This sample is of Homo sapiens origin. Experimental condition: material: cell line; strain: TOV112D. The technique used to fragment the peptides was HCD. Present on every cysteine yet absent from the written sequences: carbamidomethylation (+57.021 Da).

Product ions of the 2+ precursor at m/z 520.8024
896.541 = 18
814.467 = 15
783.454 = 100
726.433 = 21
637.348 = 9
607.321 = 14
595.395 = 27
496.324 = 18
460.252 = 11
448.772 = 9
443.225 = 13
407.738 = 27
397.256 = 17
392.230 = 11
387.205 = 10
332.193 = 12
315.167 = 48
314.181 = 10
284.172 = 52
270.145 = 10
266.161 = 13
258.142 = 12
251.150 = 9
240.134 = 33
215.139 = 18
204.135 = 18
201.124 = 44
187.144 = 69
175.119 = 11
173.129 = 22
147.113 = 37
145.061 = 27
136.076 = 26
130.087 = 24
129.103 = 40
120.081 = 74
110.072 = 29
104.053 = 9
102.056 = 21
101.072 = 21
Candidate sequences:
#1 (+43.01)-TIGMVVIHK - 99%
Modified residues: carbamylation on the N-terminus
Formula: C46H81N13O12S
Error: +5.2 ppm
Explained intensity: 56%
Bond coverage: 8 of 8
Observed mass: 1039.590 Da
Stretches of unproven order: none
Identified fragments: y1 (147.113); y2 (284.172); y3 (397.256); y4 (496.324); y5 (595.395); y6 (726.433); y7 (783.454); y7++ (392.230); y8 (896.541); y8++ (448.772); b1 (145.061); b2 (258.142); b3 (315.167); y1-H2O (129.103); y1-NH3 (130.087); y2-H2O (266.161); b2-H2O (240.134); internal IH (251.150); internal GMVV (387.205); imm(M) (104.053); imm(H) (110.072)